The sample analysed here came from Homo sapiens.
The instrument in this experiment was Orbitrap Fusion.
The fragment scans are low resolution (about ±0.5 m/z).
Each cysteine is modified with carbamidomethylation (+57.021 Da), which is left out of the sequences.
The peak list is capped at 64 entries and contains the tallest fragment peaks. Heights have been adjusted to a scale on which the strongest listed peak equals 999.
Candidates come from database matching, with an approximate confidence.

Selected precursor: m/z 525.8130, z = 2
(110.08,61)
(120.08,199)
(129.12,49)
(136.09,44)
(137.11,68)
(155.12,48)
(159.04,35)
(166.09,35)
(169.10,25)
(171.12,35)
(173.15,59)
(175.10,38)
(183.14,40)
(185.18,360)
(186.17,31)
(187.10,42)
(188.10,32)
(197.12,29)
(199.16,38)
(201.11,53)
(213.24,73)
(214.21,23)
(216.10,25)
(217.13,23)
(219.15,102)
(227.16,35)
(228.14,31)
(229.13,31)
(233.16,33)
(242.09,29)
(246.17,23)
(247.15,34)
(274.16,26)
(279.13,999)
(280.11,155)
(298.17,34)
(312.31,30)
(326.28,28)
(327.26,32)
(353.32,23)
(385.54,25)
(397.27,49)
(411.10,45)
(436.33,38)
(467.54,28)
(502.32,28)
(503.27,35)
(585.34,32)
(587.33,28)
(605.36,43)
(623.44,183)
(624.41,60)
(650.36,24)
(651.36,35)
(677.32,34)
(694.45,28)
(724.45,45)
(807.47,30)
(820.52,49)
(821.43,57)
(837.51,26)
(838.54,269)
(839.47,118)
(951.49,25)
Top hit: VINTPEVLR[Label:13C(6)15N(4)]
P(correct): 99%
Alternative assignments: none
Elemental formula: C40[13C]6H81N9[15N]4O14
Calculated mass: 1049.6109 Da
Error: +0.6 ppm
Cleavages seen: 5 of 8
From protein: EH domain-containing protein 4 (EHD4, Q9H223)
Protein's organism: Homo sapiens
Residues whose order the peaks leave open: V1-I2, P5-E6, L8-R9
Fragment assignments: y1 or a2 at 185.18, b2 at 213.24, y2 at 298.17, b3 at 327.26, y3 at 397.27, y5-H2O at 605.36, y5 at 623.44, y5 13C at 624.41, y6 at 724.45, y7-H2O at 820.52, y7 at 838.54, y7 13C at 839.47